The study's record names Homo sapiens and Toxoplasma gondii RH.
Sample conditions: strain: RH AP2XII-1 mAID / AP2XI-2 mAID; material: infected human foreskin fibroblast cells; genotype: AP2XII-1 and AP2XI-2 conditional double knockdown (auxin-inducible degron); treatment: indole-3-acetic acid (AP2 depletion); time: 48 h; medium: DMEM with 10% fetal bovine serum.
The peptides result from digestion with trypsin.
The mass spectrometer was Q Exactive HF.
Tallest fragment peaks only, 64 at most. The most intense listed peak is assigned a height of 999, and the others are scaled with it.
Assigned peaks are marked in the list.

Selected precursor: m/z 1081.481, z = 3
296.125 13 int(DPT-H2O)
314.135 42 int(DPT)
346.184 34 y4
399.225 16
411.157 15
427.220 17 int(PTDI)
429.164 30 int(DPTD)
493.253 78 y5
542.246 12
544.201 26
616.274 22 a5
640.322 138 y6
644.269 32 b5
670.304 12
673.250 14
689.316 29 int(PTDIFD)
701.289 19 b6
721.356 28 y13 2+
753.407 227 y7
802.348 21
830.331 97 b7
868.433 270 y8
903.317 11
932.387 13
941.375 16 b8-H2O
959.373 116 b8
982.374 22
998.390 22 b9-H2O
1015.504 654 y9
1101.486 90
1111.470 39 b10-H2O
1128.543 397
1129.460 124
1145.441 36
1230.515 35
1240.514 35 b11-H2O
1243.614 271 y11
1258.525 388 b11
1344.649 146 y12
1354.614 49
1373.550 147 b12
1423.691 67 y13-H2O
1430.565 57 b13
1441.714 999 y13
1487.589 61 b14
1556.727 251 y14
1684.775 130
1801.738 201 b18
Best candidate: IYDDHGEEGLEN[Deamidated]GGAGADPTDIFDLFFGGGR (99%)
Elemental formula: C142H200N36O52
Matched intensity: 82%
Backbone bonds with an ion: 18 of 30
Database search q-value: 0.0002
Protein's organism: Toxoplasma gondii
Neutral mass: 3241.421 Da
Order not fixed by the main ion series: I1-H5, G9-E11, A15-A17, D21-I22, G28-R31